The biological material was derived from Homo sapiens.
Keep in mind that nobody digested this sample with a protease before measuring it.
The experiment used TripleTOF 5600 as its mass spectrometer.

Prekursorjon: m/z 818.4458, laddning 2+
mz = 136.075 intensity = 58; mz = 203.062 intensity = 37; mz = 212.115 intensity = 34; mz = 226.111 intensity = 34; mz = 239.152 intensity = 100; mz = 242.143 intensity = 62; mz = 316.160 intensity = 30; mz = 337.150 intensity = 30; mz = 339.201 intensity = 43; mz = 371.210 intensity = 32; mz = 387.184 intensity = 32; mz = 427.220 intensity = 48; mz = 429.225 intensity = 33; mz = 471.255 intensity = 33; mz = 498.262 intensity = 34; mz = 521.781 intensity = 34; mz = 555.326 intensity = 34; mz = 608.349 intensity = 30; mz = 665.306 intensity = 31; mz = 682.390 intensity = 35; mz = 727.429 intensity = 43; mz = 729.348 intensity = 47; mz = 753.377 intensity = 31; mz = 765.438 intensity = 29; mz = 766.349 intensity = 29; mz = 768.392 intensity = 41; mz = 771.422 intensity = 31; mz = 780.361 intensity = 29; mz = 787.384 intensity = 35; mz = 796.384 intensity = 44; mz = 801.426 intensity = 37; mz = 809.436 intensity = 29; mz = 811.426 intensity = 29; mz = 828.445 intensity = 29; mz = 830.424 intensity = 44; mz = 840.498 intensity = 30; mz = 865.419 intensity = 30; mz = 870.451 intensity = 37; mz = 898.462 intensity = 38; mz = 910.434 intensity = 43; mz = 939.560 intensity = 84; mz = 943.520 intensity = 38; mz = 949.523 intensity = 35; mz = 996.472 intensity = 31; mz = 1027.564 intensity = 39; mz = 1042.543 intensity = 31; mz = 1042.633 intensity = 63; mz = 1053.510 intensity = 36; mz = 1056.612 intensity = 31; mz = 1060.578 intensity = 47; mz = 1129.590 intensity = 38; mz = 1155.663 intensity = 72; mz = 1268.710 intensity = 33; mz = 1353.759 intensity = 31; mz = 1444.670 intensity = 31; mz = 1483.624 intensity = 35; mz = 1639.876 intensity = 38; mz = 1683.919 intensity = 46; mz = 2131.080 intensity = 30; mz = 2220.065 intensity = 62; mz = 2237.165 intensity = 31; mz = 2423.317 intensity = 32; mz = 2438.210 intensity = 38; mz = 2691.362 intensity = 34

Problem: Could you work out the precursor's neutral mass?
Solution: Neutral mass = 2 × (m/z − 1.00728) = 1634.877 Da.

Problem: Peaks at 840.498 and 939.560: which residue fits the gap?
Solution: The difference is 99.062, which corresponds to valine (V), residue mass 99.068.

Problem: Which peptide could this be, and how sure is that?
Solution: LQANKATLVCLISDF (confident, 99%)

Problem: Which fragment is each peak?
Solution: 796.384 is y(7)+, 242.143 is b(2)+ +LQ, 427.220 is b(4)+ +AN, 555.326 is b(5)+ +K, 727.429 is b(7)+ +AT, 840.498 is b(8)+ +L, 939.560 is b(9)+ +V, 1042.543 is b(10)+ +C, 521.781 is b(10)++, 1155.663 is b(11)+ +L, 1268.710 is b(12)+ +I, 753.377 is y(14)-NH3++, 608.349 is b(6)-H2O+, 809.436 is precursor-H2O++, 429.225 is internal LISD